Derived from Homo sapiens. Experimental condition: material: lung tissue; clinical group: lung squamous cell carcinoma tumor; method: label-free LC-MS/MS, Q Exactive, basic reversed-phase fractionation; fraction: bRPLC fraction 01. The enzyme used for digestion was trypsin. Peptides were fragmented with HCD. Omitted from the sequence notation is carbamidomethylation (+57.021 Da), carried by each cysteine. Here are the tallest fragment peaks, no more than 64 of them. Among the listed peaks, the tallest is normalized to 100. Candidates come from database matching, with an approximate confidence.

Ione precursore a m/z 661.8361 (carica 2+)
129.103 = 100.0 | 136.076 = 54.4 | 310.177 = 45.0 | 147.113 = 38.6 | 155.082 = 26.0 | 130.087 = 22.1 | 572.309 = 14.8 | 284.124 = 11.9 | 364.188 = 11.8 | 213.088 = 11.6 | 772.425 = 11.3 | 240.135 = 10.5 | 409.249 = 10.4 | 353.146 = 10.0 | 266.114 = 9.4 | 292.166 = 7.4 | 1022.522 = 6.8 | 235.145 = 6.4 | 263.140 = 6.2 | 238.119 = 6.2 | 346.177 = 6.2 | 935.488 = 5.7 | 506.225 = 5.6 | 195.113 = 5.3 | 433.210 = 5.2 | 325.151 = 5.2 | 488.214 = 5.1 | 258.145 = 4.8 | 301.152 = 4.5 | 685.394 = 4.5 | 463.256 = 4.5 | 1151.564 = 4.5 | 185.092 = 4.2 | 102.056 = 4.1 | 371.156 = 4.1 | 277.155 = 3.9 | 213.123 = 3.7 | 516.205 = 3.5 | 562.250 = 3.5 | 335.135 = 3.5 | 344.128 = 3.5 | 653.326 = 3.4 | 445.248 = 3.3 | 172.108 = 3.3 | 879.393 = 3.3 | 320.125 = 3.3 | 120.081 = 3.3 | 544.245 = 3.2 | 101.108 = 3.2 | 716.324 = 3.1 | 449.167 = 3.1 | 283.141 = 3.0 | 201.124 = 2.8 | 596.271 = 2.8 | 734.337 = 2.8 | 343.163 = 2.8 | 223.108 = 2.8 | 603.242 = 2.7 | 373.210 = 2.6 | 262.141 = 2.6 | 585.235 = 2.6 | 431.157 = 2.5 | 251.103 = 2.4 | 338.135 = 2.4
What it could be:
#1 (carb)-KESYSIYVYK 0.99
PTMs: carbamylation on the N-terminus
Elemental formula: C62H91N13O19
Precursor error: +1.7 ppm
Bonds covered: 9 of 9
Observed mass: 1321.658 Da
Residues whose order the peaks leave open: none
Fragment ions: 101.108 = imm K | 102.056 = imm E | 129.103 = y1-H2O | 130.087 = y1-NH3 | 136.076 = imm Y | 147.113 = y1 | 172.108 = b1 | 201.124 = internal-SI | 223.108 = internal-SY-CO | 235.145 = internal-YV-CO | 251.103 = internal-SY | 263.140 = internal-YV | 277.155 = internal-IY | 283.141 = b2-H2O | 284.124 = b2-NH3 | 292.166 = y2-H2O | 301.152 = b2 | 310.177 = y2 | 320.125 = internal-SYS-H2O | 338.135 = internal-SYS | 346.177 = internal-YSI-H2O | 364.188 = internal-YSI | 371.156 = b3-NH3 | 409.249 = y3 | 463.256 = internal-SIYV | 572.309 = y4 | 653.326 = p-NH3 2+ | 685.394 = y5 | 734.337 = b6-NH3 | 772.425 = y6 | 935.488 = y7 | 1022.522 = y8 | 1151.564 = y9